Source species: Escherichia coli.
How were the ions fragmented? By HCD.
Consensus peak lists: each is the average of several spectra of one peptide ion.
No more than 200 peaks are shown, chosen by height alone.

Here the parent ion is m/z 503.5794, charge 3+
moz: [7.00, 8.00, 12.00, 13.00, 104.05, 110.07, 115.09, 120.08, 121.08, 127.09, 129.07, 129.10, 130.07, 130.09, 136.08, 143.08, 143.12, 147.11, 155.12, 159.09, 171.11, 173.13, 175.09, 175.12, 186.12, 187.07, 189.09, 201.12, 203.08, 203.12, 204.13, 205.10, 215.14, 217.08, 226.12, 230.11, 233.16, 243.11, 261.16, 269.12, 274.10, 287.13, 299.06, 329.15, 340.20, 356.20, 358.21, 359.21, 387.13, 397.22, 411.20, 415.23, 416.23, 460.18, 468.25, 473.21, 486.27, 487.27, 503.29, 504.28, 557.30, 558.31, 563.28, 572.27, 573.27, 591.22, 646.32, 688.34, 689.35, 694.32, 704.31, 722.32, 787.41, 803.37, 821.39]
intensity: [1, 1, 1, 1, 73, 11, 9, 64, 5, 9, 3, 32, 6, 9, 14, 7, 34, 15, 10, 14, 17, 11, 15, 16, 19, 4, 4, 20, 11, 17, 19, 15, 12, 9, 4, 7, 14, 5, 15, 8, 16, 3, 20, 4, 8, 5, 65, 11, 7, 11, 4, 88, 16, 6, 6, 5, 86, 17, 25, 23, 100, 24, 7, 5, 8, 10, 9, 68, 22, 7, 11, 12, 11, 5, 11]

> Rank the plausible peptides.
FGISEGMVMAAGPGGK
Assignment confidence: 99%

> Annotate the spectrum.
y7 = 557.30 | y5 = 415.23 | y6 = 486.27 | Imm-M = 104.05 | y8 = 688.34 | y4 = 358.21 | Imm-F = 120.08 | int(GI-CO) = 143.12 | y1-H2O = 129.10 | y7 iso1 = 558.31 | y8 iso1 = 689.35 | int(IS) = 201.12 | y2 = 204.13 | y2-H2O = 186.12 | y6 iso1 = 487.27 | int(GI) = 171.11 | int(SEG) = 274.10 | y5 iso1 = 416.23 | y1 = 147.11 | y3 = 261.16 | b2 = 205.10 | int(MA-CO) = 175.09 | b7 = 722.32 | int(IS-CO) = 173.13 | y9 = 787.41 | b7-H2O = 704.31 | y4 iso1 = 359.21 | b8 = 821.39 | int(MA) = 203.08 | y1-NH3 = 130.09 | int(AA-CO) = 115.09 | int(SE) = 217.08 | y4-H2O = 340.20 | b6-H2O = 573.27 | int(GPGG) = 269.12 | a7 = 694.32 | int(AA) = 143.08 | b8-H2O = 803.37 | Imm-F iso1 = 121.08 | int(AGP) = 226.12 | int(SE-CO) = 189.09 | int(EG) = 187.07 | int(AG) = 129.07

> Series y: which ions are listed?
y1, y2, y3, y4, y5, y6, y7, y8 and y9.

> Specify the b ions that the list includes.
b2, b7 and b8.

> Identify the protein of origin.
Methionine--tRNA ligase (metG, P00959), residues 644 to 659.